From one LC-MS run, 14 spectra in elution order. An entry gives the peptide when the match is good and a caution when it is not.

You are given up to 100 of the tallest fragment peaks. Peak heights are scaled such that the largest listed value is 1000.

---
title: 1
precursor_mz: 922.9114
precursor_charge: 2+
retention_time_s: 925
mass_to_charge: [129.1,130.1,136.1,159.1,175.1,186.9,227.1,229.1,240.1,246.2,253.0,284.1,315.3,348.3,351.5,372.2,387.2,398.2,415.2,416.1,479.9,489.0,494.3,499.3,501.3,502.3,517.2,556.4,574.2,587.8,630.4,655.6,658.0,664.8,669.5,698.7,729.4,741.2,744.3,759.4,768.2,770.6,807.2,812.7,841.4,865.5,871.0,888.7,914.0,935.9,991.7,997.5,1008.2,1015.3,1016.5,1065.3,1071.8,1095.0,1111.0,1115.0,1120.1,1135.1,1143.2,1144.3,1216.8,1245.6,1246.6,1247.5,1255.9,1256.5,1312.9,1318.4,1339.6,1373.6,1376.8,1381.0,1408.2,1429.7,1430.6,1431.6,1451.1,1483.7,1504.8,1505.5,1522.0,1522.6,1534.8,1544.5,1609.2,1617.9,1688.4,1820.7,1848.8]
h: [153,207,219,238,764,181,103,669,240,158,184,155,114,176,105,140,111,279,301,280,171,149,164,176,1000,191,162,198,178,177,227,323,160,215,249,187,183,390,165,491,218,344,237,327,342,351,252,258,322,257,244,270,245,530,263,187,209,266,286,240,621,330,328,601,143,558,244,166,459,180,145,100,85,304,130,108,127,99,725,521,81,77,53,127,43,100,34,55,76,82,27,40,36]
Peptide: NNWGQTEQQQ(deam)EPSAAR
Match confidence: 90%
Order not shown by the fragments: P12-A14
Assigned peaks: imm(W) = 159.1, y1+ = 175.1, b2+ = 229.1, y2+ = 246.2, a3+ or y4-NH3+ = 387.2, b3-NH3+ = 398.2, b3+ = 415.2, y5+ = 501.3, y5+ isotope = 502.3, y6+ = 630.4, y7+ = 759.4, p-H2O++ = 914.0, y9-H2O+ = 997.5, y9+ = 1015.3, y9+ isotope = 1016.5, y10+ = 1144.3, y11+ = 1245.6, y11+ isotope = 1246.6, y12+ = 1373.6, y13+ = 1430.6, y13+ isotope = 1431.6

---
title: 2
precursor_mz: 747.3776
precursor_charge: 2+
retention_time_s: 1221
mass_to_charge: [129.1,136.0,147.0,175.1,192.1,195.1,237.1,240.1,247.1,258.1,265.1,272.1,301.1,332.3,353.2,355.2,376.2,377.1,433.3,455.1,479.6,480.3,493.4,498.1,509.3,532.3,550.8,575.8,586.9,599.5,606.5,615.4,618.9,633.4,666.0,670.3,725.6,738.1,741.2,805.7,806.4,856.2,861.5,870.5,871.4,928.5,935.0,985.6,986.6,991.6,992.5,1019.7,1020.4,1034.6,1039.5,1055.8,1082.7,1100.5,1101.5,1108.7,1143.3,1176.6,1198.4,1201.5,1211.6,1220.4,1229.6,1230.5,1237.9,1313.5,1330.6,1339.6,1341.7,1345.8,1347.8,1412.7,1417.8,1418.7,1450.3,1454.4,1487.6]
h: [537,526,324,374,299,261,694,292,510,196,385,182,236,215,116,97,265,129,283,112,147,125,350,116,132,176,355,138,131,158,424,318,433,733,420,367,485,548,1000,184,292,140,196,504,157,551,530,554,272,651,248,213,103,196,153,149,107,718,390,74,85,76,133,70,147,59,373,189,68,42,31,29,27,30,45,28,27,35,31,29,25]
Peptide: YTEN(deam)GPEGLVTGKK
Match confidence: 99%
Order not shown by the fragments: P6-L9, G12-K13
Assigned peaks: y1-H2O+ = 129.1, y1+ = 147.0, a2+ = 237.1, b2-H2O+ = 247.1, y2-NH3+ = 258.1, b2+ = 265.1, y3+ = 332.3, b3-H2O+ = 376.2, y4+ = 433.3, y10++ = 493.4, b4+ = 509.3, y5+ = 532.3, y11++ = 550.8, y12++ = 615.4, y13++ = 666.0, p-H2O++ = 738.1, y9+ = 928.5, y10+ = 985.6, y10+ isotope = 986.6, y11+ = 1100.5, y11+ isotope = 1101.5, b12-H2O+ = 1201.5, y12-H2O+ = 1211.6, y12+ = 1229.6, y12+ isotope = 1230.5, y13-NH3+ = 1313.5, b13+ = 1347.8

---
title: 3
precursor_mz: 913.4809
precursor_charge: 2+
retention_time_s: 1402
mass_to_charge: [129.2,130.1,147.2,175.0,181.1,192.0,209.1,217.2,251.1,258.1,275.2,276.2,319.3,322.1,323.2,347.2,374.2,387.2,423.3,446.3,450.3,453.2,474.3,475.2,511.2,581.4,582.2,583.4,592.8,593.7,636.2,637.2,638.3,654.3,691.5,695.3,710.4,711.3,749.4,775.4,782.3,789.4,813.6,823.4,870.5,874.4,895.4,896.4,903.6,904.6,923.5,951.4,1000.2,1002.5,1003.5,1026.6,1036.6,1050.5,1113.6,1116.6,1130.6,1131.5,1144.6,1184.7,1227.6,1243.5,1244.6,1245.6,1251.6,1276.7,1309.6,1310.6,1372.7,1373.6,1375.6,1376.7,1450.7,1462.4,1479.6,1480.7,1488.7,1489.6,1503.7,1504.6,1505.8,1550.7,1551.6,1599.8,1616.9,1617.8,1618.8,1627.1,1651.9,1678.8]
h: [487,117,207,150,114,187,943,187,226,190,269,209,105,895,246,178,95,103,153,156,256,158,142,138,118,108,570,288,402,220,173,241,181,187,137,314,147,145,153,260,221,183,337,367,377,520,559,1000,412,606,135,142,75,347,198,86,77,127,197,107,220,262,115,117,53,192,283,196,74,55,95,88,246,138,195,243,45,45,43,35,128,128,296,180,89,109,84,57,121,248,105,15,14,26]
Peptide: unknown

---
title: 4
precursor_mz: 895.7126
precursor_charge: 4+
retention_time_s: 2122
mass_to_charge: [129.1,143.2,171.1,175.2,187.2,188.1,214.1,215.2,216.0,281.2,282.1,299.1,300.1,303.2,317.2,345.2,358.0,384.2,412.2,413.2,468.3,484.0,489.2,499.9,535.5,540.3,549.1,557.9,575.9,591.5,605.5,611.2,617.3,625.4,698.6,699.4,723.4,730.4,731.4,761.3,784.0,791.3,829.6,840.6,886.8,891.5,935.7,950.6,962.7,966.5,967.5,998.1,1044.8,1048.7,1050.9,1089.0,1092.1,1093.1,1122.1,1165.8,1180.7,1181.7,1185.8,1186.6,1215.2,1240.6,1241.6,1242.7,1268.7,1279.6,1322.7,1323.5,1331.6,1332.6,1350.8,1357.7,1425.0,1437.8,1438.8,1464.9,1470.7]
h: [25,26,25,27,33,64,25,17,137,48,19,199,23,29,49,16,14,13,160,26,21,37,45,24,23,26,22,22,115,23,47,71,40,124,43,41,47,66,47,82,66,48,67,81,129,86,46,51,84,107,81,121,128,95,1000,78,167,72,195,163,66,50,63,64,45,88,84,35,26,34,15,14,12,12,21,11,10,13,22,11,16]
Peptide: NTTIPTK(carb)HSQVFSTAEDNQSAVTIHVLQGERK
Match confidence: 85%
Order not shown by the fragments: N1-T2, P5-Q10, E16-D17, N18-Q19, A21-V22, G29-E30, R31-K32
Assigned peaks: y1-H2O+ = 129.1, a2+ = 188.1, b2+ = 216.0, b3-H2O+ = 299.1, y2+ = 303.2, b3+ = 317.2, b4-H2O+ = 412.2, y4+ = 489.2, y9++ = 540.3, b6-NH3+ = 611.2, y5+ = 617.3, y6+ = 730.4, y7+ = 829.6, y15++ = 840.6, p-H2O++++ = 891.5, y17++ = 962.7, y8+ = 966.5, y8+ isotope = 967.5, y18++ = 998.1, y19++ = 1048.7, y28+++ = 1050.9, y20++ = 1092.1, y21++ = 1165.8, y10+ = 1180.7, y10+ isotope = 1181.7, y22++ = 1215.2, y12+ = 1350.8, y13+ = 1437.8

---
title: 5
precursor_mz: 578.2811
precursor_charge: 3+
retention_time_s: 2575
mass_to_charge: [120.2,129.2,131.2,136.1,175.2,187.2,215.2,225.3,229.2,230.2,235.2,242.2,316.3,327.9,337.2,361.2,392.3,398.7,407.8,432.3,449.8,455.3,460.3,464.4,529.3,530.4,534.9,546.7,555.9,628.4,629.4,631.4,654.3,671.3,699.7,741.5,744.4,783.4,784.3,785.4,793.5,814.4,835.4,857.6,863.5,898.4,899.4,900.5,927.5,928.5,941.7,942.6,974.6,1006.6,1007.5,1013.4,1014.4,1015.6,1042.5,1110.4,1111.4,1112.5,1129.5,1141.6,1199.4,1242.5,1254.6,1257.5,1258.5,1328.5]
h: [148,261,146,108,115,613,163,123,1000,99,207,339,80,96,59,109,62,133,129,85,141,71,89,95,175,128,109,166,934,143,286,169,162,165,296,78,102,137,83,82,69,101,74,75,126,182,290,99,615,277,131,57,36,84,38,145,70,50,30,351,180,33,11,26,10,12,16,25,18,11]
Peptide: IQYAFPDN(deam)EGHVSVR
Match confidence: 98%
Order not shown by the fragments: I1-Q2, G10-H11, S13-V14
Assigned peaks: imm(Y) = 136.1, y1+ = 175.2, b2+ = 242.2, y6++ = 327.9, y3+ = 361.2, y7++ = 392.3, y8++ = 449.8, y4+ = 460.3, y10++ = 555.9, b11-H2O++ = 628.4, y11++ = 629.4, y6+ = 654.3, y7+ = 783.4, y7+ isotope = 784.3, b7+ = 835.4, y8+ = 898.4, y9+ = 1013.4, y9+ isotope = 1014.4, y10+ = 1110.4, y10+ isotope = 1111.4, y11+ = 1257.5, y11+ isotope = 1258.5, y12+ = 1328.5

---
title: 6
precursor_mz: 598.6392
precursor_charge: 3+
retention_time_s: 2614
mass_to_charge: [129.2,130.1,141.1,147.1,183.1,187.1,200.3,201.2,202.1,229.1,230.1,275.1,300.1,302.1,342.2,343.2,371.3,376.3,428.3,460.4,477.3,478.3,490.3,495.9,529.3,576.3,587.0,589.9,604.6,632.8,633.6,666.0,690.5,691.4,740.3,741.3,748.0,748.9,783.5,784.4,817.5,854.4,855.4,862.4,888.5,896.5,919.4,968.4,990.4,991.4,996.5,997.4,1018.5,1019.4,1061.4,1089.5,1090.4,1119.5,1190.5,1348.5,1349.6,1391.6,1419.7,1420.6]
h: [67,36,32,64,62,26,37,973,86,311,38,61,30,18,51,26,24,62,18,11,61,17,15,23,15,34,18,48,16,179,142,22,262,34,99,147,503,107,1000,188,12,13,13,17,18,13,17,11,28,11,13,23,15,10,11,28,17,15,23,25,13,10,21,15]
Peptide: DLAN(deam)DGYRAIQVTTGAK
Match confidence: 85%
Order not shown by the fragments: D1-L2, G6-R8, I10-Q11, G15-A16
Assigned peaks: y1+ = 147.1, a2+ = 201.2, b2+ = 229.1, y3+ = 275.1, b3+ = 300.1, y4+ = 376.3, y5+ = 477.3, y5+ isotope = 478.3, y6+ = 576.3, y12++ = 632.8, y13++ = 690.5, y14++ = 748.0, y15++ = 783.5, y8+ = 817.5, y9+ = 888.5

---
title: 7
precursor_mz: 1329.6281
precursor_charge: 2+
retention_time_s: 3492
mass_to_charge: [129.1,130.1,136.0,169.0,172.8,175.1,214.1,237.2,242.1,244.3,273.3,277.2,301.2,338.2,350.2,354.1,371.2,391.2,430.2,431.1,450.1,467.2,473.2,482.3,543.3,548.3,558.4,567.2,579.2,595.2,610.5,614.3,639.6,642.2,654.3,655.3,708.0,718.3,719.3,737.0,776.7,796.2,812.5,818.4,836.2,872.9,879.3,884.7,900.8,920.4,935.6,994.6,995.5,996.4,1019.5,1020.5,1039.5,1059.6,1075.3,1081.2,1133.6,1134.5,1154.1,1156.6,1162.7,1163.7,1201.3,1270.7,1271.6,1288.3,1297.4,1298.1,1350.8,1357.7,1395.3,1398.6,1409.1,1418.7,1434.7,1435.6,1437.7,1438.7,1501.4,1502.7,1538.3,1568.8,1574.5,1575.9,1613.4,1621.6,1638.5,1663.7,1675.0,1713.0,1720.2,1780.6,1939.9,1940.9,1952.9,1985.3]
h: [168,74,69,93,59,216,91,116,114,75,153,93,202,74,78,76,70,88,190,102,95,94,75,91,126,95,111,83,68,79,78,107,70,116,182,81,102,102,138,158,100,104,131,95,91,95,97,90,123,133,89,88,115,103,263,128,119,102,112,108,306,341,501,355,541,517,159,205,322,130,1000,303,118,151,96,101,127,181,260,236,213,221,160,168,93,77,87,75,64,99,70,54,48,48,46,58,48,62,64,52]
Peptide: HYEIVFMVHPDQSEQVPGM(ox)IER isolated at M+1
Match confidence: 70%
Assigned peaks: imm(Y) = 136.0, y1+ = 175.1, a2+ = 273.3, b2+ = 301.2, b3+ = 430.2, b4+ = 543.3, a5+ = 614.3, b5+ = 642.2, y6+ = 718.3, b7+ = 920.4, b8+ = 1019.5, b8+ isotope = 1020.5, b9+ = 1156.6, y11-H2O+ = 1271.6, b14+ = 1713.0, b16+ = 1939.9, b16+ isotope = 1940.9

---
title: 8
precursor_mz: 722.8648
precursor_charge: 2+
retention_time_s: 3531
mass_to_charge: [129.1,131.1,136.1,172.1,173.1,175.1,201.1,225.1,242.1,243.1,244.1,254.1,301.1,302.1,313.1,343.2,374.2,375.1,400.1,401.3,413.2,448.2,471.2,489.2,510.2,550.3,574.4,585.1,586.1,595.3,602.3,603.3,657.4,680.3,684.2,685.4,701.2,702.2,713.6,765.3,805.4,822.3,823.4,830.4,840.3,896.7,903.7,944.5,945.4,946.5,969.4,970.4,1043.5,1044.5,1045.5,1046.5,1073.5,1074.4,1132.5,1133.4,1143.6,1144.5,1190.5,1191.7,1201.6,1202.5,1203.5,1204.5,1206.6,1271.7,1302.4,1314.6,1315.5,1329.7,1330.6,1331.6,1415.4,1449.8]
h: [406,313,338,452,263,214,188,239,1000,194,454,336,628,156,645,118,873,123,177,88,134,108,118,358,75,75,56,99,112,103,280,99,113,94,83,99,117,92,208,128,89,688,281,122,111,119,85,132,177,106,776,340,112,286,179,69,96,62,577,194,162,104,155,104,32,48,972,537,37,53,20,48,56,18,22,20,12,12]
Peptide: LQAYFGYLN(deam)QAR
Match confidence: 80%
Alternatives: LQAYFGYLNQ(deam)AR, probability 15%
The peaks do not settle the modification site.
Assigned peaks, taking the likeliest candidate: imm(Y) = 136.1, y1+ = 175.1, b2-NH3+ = 225.1, b2+ = 242.1, b3+ = 313.1, y3+ = 374.2, y3+ isotope = 375.1, a4+ = 448.2, y4-H2O+ = 471.2, y4+ = 489.2, a5+ = 595.3, y5+ = 602.3, y5+ isotope = 603.3, b6+ = 680.3, y6+ = 765.3, y7-NH3+ = 805.4, y7+ = 822.3, y7+ isotope = 823.4, y8+ = 969.4, y8+ isotope = 970.4, a9+ = 1043.5, y9+ = 1132.5, y9+ isotope = 1133.4, y10+ = 1203.5, y10+ isotope = 1204.5, y11-NH3+ = 1314.6

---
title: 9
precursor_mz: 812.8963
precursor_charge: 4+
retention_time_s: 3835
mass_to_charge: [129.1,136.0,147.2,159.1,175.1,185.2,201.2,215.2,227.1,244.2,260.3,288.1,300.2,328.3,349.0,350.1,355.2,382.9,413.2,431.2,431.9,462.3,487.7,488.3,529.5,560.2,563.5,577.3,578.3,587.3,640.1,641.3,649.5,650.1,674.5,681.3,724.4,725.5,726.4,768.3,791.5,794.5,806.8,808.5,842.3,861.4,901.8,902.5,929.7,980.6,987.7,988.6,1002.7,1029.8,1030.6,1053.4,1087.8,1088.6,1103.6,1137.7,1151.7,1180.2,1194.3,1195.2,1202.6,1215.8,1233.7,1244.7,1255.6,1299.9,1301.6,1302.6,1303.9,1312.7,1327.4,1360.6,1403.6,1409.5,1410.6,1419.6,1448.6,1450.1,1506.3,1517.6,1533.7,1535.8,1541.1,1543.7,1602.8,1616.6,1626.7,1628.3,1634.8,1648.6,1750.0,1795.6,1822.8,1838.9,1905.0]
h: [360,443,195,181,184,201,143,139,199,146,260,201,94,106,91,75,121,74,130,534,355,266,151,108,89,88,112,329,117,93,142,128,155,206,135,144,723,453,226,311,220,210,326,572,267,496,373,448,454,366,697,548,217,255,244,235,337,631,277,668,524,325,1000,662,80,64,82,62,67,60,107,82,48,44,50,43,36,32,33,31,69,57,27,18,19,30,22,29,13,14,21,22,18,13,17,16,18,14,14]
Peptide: TWESYHLIRDSMRGDTPEVLHFDISSR isolated at M+1
Match confidence: 99%
Order not shown by the fragments: T1-W2, E3-D10, S11-T16
Assigned peaks: imm(Y) = 136.0, imm(W) = 159.1, y1+ = 175.1, y2-H2O+ = 244.2, a2+ = 260.3, b2+ = 288.1, y3+ = 349.0, y7++ = 431.2, y4+ = 462.3, y8++ = 487.7, y5-NH3+ = 560.2, y5+ = 577.3, y5+ isotope = 578.3, y6+ = 724.4, p-H2O++++ = 808.5, b21+++ = 842.3, y7+ = 861.4, b23+++ = 929.7, y25+++ = 987.7, b18++ = 1087.8, b19++ = 1137.7, b20++ = 1194.3, y10+ = 1202.6, y11+ = 1299.9, b10+ = 1301.6, b10+ isotope = 1302.6, b22-H2O++ = 1327.4, a11+ = 1360.6, b24++ = 1450.1

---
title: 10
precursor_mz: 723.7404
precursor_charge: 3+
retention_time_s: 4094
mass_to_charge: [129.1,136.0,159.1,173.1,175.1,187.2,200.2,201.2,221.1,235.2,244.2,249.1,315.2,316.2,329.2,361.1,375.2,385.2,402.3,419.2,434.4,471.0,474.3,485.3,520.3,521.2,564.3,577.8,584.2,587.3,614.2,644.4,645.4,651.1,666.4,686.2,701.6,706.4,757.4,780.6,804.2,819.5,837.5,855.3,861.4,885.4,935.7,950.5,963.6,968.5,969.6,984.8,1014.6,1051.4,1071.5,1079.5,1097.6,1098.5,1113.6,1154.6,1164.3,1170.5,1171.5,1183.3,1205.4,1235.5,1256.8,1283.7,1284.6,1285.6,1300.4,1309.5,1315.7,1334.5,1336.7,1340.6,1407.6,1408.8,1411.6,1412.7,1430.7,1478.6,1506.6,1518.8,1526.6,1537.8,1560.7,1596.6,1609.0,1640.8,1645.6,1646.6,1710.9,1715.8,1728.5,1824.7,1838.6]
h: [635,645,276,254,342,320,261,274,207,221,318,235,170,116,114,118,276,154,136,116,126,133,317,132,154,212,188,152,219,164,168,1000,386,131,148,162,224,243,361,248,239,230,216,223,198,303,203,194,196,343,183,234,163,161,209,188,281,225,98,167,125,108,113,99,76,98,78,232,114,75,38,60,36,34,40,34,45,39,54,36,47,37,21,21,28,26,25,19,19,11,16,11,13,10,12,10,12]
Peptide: AQEVRLTGLEGEQLGIVSLR isolated at M+1
Match confidence: 99%
Order not shown by the fragments: A1-Q2, V4-R5, L6-T7, S18-L19
Assigned peaks: y1+ = 175.1, b2+ = 200.2, b3+ = 329.2, y3+ = 375.2, y4+ = 474.3, b11++ = 577.8, b5+ = 584.2, y5+ = 587.3, y17+++ = 614.2, y6+ = 644.4, y6+ isotope = 645.4, y13++ = 686.2, b13++ = 706.4, y7+ = 757.4, b8-H2O+ = 837.5, b8+ = 855.3, y8+ = 885.4, b9-H2O+ = 950.5, b9+ = 968.5, b9+ isotope = 969.6, y9+ = 1014.6, y10+ = 1071.5, b10+ = 1097.6, b10+ isotope = 1098.5, b11+ = 1154.6, b12+ = 1283.7, b12+ isotope = 1284.6, b13+ = 1411.6, b13+ isotope = 1412.7

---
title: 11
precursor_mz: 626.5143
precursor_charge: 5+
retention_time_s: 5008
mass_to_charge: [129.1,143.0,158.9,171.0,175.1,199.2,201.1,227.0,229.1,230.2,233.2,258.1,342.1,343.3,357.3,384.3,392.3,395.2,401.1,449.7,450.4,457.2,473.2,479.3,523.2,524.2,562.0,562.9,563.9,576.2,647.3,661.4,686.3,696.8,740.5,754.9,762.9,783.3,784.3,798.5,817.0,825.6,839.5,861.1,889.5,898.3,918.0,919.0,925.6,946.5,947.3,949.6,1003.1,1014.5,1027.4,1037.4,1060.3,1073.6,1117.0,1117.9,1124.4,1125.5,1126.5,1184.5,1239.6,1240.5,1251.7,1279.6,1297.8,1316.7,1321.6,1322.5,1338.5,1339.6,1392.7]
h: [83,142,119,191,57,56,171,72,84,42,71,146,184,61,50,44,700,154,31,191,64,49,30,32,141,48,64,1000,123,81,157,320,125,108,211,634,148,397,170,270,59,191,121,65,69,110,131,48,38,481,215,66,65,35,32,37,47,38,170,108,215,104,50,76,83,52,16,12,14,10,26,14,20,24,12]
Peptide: IGLAEEIRHMFHVAWVDPEDPYKGYK(fo)
Match confidence: 40%
Alternatives: IGLAEEIRHMFHVAWVDPEDPYK(fo)GYK, probability 20%
The peaks do not settle the modification site.
Assigned peaks, taking the likeliest candidate: a2+ = 143.0, imm(W) = 158.9, b2+ = 171.0, y1+ = 175.1, y6++ = 392.3, y3+ = 395.2, y7++ = 449.7, y4+ = 523.2, y4+ isotope = 524.2, y9++ = 562.9, b10++ = 576.2, y5+ = 686.3, y12++ = 762.9, y6+ = 783.3, y6+ isotope = 784.3, y13++ = 798.5, y20+++ or y14-NH3++ = 839.5, y7+ = 898.3, b17++ = 1003.1, y8+ = 1027.4, y9+ = 1124.4, y9+ isotope = 1125.5, y10+ = 1239.6, y10+ isotope = 1240.5, b11-H2O+ = 1279.6, y11-NH3+ = 1321.6, y11-NH3+ isotope = 1322.5, y11+ = 1338.5

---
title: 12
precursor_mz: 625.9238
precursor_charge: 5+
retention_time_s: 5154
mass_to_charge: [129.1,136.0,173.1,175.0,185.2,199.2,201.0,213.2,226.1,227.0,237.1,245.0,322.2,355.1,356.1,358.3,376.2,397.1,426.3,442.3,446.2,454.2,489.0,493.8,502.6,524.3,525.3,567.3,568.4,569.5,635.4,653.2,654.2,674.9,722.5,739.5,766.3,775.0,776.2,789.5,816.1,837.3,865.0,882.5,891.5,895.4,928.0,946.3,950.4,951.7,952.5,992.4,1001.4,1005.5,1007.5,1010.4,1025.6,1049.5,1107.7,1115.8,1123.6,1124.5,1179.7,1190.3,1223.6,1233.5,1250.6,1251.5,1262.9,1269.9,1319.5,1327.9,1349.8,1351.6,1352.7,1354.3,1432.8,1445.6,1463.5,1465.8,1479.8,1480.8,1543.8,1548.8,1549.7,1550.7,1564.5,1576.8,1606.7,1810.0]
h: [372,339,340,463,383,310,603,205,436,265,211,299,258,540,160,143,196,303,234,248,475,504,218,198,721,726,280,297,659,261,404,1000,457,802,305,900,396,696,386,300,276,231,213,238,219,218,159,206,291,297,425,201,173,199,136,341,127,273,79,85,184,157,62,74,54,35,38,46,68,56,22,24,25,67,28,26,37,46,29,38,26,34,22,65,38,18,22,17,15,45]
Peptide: unassigned

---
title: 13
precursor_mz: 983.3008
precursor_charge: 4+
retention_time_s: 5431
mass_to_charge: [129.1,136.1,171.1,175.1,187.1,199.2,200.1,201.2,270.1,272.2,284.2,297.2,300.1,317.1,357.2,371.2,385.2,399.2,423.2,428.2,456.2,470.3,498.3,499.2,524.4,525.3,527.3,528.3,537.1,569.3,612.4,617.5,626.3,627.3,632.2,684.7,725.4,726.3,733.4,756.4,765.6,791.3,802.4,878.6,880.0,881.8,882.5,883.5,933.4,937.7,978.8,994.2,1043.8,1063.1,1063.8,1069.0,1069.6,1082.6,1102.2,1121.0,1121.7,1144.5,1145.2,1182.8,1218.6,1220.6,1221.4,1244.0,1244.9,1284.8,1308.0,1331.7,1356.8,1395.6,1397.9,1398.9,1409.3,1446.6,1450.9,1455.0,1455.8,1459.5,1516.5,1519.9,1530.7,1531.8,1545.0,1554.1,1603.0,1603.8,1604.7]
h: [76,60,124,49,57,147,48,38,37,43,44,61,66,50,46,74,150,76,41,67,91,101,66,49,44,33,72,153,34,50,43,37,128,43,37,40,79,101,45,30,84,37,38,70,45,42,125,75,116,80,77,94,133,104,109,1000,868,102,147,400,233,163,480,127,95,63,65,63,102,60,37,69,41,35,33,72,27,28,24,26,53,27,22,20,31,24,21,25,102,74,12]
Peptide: VVADIAGVPAQINIAEVRKPELDAKLVADSITSQLER isolated at M+1
Match confidence: 95%
Order not shown by the fragments: P9-Q11, I12-I14, A15-E21, L22-D23, A24-K25, A28-D29, S30-I31, T32-E36
Assigned peaks: a2+ = 171.1, y1+ = 175.1, b2+ = 199.2, b3+ = 270.1, a4+ = 357.2, b4+ = 385.2, y3-H2O+ = 399.2, a5+ = 470.3, b5+ = 498.3, y4-H2O+ = 527.3, y4-NH3+ = 528.3, b6+ = 569.3, b7+ = 626.3, b7+ isotope = 627.3, b8+ = 725.4, y6+ = 733.4, y16++ = 880.0, y8+ = 933.4, b27+++ = 937.7, y29+++ = 1069.0, y30+++ = 1102.2, y31+++ = 1121.0, y11+ = 1218.6, y23++ = 1284.8, y12+ = 1331.7, y26++ = 1455.0, y14+ = 1530.7, y14+ isotope = 1531.8, y29++ = 1603.0

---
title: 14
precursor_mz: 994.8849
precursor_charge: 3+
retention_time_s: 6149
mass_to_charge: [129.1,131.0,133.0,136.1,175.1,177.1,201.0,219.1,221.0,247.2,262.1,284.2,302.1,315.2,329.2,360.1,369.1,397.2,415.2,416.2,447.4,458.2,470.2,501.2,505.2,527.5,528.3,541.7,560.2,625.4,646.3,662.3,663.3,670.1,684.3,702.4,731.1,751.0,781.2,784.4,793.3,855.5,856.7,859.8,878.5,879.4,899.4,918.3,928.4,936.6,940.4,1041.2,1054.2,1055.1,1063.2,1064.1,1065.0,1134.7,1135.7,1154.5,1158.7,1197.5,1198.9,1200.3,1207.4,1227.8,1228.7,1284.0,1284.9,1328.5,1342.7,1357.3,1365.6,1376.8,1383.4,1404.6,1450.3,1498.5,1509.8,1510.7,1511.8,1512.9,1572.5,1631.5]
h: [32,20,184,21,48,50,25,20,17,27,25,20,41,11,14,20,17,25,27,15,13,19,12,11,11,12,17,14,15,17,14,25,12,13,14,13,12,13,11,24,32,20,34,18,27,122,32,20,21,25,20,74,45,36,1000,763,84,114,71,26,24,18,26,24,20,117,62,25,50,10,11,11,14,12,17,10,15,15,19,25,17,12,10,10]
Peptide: AETLIGKGLIDAVAFGRDWIANPDLVAR isolated at M+1
Match confidence: 90%
Order not shown by the fragments: A1-E2, G6-K7, G8-D18, W19-A21, N22-A27
Assigned peaks: y1+ = 175.1, b2+ = 201.0, b3+ = 302.1, b4-H2O+ = 397.2, b4+ = 415.2, y7+ = 784.4, y19-H2O++ = 1041.2, y21++ = 1134.7, y10+ = 1154.5, y23++ = 1227.8, y24++ = 1284.0

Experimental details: Digestion of the proteins employed trypsin. The mass spectrometer used was Orbitrap Fusion, with HCD as the fragmentation method. Fragment m/z values are accurate only to about 0.5.